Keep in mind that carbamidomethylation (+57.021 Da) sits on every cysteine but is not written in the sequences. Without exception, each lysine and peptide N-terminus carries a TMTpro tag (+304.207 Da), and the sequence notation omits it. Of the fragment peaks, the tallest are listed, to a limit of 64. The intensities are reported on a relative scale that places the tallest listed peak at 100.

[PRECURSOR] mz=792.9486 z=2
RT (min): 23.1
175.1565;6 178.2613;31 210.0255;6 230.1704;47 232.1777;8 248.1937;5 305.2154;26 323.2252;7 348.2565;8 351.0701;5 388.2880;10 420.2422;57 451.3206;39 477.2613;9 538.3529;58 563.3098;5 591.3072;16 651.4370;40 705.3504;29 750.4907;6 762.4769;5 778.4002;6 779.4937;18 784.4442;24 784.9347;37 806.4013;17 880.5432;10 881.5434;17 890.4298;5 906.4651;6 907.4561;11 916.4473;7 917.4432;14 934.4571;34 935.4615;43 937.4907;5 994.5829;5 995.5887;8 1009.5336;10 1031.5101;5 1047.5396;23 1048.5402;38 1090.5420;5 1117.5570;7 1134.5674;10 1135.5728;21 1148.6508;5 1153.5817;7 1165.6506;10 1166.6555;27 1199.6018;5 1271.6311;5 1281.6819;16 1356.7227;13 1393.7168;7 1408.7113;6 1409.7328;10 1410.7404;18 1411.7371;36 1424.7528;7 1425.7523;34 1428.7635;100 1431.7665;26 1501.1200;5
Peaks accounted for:
- y1 +K, 451.3206
- y2 +S, 538.3529
- y3 +L, 651.4370
- y4 +Q, 779.4937
- y5 +T, 880.5432
- y6 +N, 994.5829
- y8 +GN, 1165.6506
- b1 +D, 420.2422
- b2 +G, 477.2613
- b3 +N, 591.3072
- b4 +N, 705.3504
- b5 +T, 806.4013
- b6 +Q, 934.4571
- b7 +L, 1047.5396
- b8 +S, 1134.5674
- b6-H2O, 916.4473
- a3, 563.3098
- a5, 778.4002
- a6, 906.4651
- tag ion, 305.2154
Proposed sequence: DGNNTQLSK
Match confidence: secure
Modifications: only the fixed ones
Elemental formula: C54[13C]14H115N15[15N]4O23
Calculated monoisotopic mass: 1583.8764 Da
Mass error: +3.9 ppm
Intensity explained: 37%
Cleavages seen: 8 of 8
From protein: Protein S100-A11 (S100a11, P50543)
Species: Mus musculus
Order taken from the database: none

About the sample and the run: The sample was sourced from Mus musculus. Experimental condition: material: heart. Cleaved with trypsin. The peptide ions were fragmented by HCD; the mass spectrometer was Orbitrap Fusion Lumos.